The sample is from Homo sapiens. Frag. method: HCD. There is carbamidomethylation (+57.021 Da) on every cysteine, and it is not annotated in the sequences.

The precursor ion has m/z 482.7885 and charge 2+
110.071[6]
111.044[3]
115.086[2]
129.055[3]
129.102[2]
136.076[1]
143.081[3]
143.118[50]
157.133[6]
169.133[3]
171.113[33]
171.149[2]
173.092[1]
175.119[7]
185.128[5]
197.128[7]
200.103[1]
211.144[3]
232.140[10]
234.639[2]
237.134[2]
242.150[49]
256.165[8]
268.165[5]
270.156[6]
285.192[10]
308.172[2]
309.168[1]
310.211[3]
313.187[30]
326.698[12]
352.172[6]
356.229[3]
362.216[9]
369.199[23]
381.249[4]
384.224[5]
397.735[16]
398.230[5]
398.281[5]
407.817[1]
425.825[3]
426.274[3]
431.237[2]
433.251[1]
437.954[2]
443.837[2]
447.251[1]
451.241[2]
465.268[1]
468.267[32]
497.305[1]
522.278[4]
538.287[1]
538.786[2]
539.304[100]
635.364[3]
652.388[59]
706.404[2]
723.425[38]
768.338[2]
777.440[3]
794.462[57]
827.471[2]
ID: GIAAIAVHGR, probability 0.99
Theoretical neutral mass: 963.5614 Da | Error: +1.1 ppm | Bonds covered: 8 of 9 | Protein's organism: Homo sapiens | Precursor neutral mass: 963.562 Da | Residues whose order the peaks leave open: G1-I2
Explained peaks:
539.304: y5
652.388: y6
794.462: y8
143.118: a2
242.150: b3
723.425: y7
171.113: b2
468.267: y4
313.187: b4
369.199: y3
397.735: y8^2
326.698: y6^2
285.192: a4
232.140: y2
362.216: y7^2
256.165: int IAA
175.119: y1
270.156: y5^2
110.071: Imm-H
352.172: y3-NH3
157.133: int IA-CO
185.128: int IA
522.278: y5-NH3
426.274: b5
143.081: int AA
635.364: y6-NH3
777.440: y8-NH3
308.172: int AVH
237.134: int VH
115.086: int AA-CO
451.241: y4-NH3
706.404: y7-NH3
497.305: b6